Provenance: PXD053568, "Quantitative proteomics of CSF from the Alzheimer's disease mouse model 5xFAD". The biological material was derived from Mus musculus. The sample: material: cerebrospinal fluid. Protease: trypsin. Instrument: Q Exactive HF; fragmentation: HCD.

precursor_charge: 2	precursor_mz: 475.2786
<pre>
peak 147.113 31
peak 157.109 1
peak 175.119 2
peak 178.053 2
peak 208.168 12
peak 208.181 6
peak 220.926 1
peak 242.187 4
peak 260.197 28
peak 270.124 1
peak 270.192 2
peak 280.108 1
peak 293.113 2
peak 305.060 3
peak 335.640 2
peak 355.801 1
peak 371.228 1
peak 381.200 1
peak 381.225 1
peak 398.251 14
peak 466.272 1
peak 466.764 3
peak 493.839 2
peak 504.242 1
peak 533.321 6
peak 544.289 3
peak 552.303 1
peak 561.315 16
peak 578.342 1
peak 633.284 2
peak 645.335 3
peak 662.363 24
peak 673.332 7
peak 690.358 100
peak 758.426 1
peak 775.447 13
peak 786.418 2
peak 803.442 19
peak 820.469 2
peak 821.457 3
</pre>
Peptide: RIQYEIK
Match confidence: high, 99%
Alternatives: none
Modifications: none
Molecular formula: C43H72N12O12
Calculated monoisotopic mass: 948.5393 Da
Organism: Mus musculus
Order taken from the database: R1-I2
Assigned peaks:
<pre>
peak 147.113 31 = y1
peak 157.109 1 = unassigned
peak 175.119 2 = unassigned
peak 178.053 2 = unassigned
peak 208.168 12 = unassigned
peak 208.181 6 = unassigned
peak 220.926 1 = unassigned
peak 242.187 4 = y2-18
peak 260.197 28 = y2
peak 270.124 1 = unassigned
peak 270.192 2 = b2
peak 280.108 1 = unassigned
peak 293.113 2 = int YE
peak 305.060 3 = unassigned
peak 335.640 2 = unassigned
peak 355.801 1 = unassigned
peak 371.228 1 = y3-18
peak 381.200 1 = unassigned
peak 381.225 1 = b3-17
peak 398.251 14 = b3
peak 466.272 1 = prec-18^2
peak 466.764 3 = prec-17^2
peak 493.839 2 = unassigned
peak 504.242 1 = unassigned
peak 533.321 6 = a4
peak 544.289 3 = b4-17
peak 552.303 1 = y4
peak 561.315 16 = b4
peak 578.342 1 = unassigned
peak 633.284 2 = unassigned
peak 645.335 3 = unassigned
peak 662.363 24 = a5
peak 673.332 7 = b5-17
peak 690.358 100 = b5
peak 758.426 1 = unassigned
peak 775.447 13 = a6
peak 786.418 2 = b6-17
peak 803.442 19 = b6
peak 820.469 2 = unassigned
peak 821.457 3 = unassigned
</pre>